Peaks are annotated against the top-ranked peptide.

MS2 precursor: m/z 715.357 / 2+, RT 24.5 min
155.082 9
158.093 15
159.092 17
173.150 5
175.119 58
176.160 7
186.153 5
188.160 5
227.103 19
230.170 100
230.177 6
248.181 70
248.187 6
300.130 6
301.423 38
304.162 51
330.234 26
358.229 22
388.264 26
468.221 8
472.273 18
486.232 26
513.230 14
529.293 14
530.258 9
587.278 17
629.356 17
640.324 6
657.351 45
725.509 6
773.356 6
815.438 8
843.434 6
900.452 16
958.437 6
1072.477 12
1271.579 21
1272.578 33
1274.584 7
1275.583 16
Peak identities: y1 +R = 175.119, y2 +E = 304.162, y4 +PE = 530.258, y5 +G = 587.278, y6 +W = 773.356, y8 +GQ = 958.437, y9 +N = 1072.477, b1 +(+229.16)-Q = 358.229, b2 +N = 472.273, b3 +G = 529.293, b4 +Q = 657.351, b5 +W = 843.434, b6 +G = 900.452, y1-17 = 158.093, y4-17 = 513.230, b4-17 = 640.324, a1 = 330.234, a4 = 629.356, a5 = 815.438, int. GP = 155.082, int. PE = 227.103, int. NGQ = 300.130, W immonium = 159.092, tag ion = 230.170
Candidates:
* (+229.16)-QNGQWGPEER - confident, 99%
Modifications: a TMT 6/10/11-plex tag on the N-terminus; Calculated monoisotopic mass: 1428.6949 Da; Intensity explained: 64%; From protein: Galectin-9 (Lgals9, O08573); Protein positions: 77-86; Protein's organism: Mus musculus; Residues the ladder does not order: P7-E8

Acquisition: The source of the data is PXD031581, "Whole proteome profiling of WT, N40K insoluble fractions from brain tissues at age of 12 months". Source organism: Mus musculus. The sample: run type: fraction series; material: hippocampus; time: 12 months of age; extract: RIPA-insoluble fraction (8 M urea, 2% SDS); tmt mix: wild type and N40K transgenic; fraction: 25. Protein cleavage by trypsin. Instrument used: Q Exactive HF. Fragmentation used: HCD.